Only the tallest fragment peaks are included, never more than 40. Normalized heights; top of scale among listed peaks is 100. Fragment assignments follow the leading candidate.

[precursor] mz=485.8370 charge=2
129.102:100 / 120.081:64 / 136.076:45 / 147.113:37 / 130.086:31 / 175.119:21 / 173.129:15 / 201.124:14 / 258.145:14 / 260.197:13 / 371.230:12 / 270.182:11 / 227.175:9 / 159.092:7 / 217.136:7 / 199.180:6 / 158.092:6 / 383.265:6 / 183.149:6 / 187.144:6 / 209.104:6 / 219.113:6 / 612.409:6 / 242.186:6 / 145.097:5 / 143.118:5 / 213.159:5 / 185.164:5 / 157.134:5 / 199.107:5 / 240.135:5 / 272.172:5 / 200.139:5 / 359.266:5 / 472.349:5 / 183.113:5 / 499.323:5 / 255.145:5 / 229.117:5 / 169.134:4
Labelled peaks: 147.11 is y1 | 260.20 is y2 | 359.27 is y3 | 472.35 is y4 | 499.32 is b5 | 612.41 is b6 | 129.10 is y1-H2O | 130.09 is y1-NH3 | 242.19 is y2-H2O
Likeliest peptide: KTGVIIVLK (99%)
Mass error: +0.8 ppm
Share of listed intensity explained: 39%
Bonds covered: 4 of 8
Organism: Treponema denticola

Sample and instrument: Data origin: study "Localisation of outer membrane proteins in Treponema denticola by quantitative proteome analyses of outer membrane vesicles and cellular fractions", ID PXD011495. The sample is from Treponema denticola ATCC 35405. Sample conditions: strain: ATCC 35405. Digest: trypsin. The measurements were made on Q Exactive.